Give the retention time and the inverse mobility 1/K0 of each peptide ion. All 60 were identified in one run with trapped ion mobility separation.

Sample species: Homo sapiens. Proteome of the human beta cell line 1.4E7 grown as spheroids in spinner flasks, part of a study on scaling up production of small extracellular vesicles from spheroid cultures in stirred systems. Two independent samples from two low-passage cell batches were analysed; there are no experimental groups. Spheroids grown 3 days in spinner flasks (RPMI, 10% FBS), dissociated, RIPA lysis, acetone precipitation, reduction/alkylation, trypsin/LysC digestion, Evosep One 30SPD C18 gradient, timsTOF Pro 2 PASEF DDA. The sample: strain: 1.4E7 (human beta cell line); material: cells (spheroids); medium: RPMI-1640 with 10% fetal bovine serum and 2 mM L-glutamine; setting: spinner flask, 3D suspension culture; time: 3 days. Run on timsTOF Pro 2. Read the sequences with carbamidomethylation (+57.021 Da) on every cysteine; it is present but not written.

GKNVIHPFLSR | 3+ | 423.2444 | 16.1 min | 0.758
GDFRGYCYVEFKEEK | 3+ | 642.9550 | 22.8 min | 0.894
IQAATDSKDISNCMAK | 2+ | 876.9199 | 12.7 min | 1.130
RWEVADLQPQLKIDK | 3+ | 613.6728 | 29.9 min | 0.911
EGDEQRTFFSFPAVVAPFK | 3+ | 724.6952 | 41.4 min | 0.980
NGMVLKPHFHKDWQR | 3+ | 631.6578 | 14.3 min | 0.908
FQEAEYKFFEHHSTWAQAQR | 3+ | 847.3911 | 25.5 min | 0.977
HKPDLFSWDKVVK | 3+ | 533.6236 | 26.4 min | 0.840
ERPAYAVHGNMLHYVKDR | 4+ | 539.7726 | 16.5 min | 0.841
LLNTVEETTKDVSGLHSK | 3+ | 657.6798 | 21.7 min | 0.923
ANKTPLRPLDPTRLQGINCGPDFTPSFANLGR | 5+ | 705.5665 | 34.2 min | 0.973
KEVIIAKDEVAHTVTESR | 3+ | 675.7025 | 14.8 min | 0.906
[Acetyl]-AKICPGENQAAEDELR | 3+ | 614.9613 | 16.5 min | 0.863
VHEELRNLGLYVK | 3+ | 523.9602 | 24.1 min | 0.823
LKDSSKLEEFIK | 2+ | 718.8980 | 21.5 min | 1.011
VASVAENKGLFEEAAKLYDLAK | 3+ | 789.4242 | 38.9 min | 1.038
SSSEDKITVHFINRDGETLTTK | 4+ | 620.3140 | 21.4 min | 0.844
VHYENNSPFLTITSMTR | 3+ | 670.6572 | 33.8 min | 0.844
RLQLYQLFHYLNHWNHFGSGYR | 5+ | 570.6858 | 39.6 min | 0.841
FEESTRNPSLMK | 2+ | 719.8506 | 13.0 min | 0.991
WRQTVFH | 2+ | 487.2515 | 15.2 min | 0.804
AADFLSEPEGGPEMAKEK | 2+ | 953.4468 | 22.4 min | 1.145
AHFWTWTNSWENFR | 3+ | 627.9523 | 37.5 min | 0.830
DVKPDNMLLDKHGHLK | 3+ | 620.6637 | 15.5 min | 0.906
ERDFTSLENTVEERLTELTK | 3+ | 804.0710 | 40.9 min | 0.998
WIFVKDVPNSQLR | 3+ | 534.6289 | 30.9 min | 0.824
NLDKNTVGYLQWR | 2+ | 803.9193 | 28.2 min | 1.054
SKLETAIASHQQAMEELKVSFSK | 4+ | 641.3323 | 30.5 min | 0.887
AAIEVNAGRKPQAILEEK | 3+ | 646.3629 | 18.7 min | 0.883
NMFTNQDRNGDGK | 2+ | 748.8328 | 9.2 min | 0.944
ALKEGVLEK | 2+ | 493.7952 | 9.7 min | 0.810
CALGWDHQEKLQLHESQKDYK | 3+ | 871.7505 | 17.2 min | 1.039
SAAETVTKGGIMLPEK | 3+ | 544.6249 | 21.0 min | 0.854
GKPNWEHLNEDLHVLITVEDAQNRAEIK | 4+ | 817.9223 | 36.2 min | 0.976
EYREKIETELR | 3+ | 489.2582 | 13.5 min | 0.785
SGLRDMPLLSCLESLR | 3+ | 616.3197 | 41.6 min | 0.841
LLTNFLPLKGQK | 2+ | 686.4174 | 32.3 min | 1.010
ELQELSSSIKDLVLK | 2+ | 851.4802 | 36.8 min | 1.075
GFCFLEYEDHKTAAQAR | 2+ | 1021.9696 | 26.2 min | 1.173
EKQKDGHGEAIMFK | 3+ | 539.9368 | 10.0 min | 0.769
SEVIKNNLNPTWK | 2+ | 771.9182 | 19.4 min | 1.020
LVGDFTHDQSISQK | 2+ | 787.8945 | 17.1 min | 1.019
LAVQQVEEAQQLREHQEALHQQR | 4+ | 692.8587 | 21.0 min | 0.900
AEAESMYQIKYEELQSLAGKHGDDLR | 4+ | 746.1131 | 31.3 min | 0.952
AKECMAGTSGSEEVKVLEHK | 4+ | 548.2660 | 14.3 min | 0.807
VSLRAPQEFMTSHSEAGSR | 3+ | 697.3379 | 21.6 min | 0.902
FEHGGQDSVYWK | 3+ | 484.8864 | 17.0 min | 0.774
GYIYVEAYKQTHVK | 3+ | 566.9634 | 19.0 min | 0.816
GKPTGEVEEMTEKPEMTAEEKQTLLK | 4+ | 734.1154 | 21.9 min | 0.969
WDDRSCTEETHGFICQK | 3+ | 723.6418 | 17.1 min | 0.926
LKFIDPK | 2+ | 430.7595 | 16.7 min | 0.787
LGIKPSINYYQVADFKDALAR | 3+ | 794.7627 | 34.8 min | 1.067
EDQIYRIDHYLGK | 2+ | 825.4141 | 26.2 min | 1.048
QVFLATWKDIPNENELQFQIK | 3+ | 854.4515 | 38.8 min | 0.968
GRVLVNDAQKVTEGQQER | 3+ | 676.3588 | 11.8 min | 0.890
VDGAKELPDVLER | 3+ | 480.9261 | 24.7 min | 0.763
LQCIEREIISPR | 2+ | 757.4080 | 22.3 min | 1.056
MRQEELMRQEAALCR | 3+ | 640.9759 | 18.2 min | 0.881
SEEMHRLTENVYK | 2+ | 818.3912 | 14.0 min | 1.036
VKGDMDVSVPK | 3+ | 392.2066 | 13.4 min | 0.756